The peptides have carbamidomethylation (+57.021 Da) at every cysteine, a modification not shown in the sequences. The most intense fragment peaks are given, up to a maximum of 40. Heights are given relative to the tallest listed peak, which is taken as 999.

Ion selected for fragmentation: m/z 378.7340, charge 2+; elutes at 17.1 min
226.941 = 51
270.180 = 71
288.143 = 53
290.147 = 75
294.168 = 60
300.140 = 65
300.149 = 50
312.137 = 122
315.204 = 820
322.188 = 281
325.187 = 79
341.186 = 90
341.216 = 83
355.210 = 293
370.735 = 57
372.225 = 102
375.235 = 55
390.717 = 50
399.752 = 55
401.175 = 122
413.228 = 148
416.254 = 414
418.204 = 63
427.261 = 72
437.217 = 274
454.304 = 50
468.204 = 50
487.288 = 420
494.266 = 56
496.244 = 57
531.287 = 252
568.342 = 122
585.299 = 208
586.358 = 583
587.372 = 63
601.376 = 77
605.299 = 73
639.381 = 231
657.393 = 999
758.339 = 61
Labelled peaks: b3 (270.180), y3 (315.204), b4 (341.216), y4 (416.254), y5 (487.288), y6-H2O (568.342), y6 (586.358), y7-H2O (639.381), y7 (657.393)
Best match: VAVATPAK
Confidence in the match: firm
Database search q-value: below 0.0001 | Source protein: Nucleolin (NCL, P19338) | Taxon: Homo sapiens | Observed mass: 755.453 Da | Residues the ladder does not order: P6-K8

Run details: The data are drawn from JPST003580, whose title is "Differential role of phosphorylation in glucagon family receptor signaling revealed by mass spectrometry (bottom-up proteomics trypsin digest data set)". The sample under study is from Homo sapiens. Sample details: strain: FreeStyle 293-F; material: cells; treatment: vehicle (DMSO); time: 10 min. The proteins underwent trypsin digestion.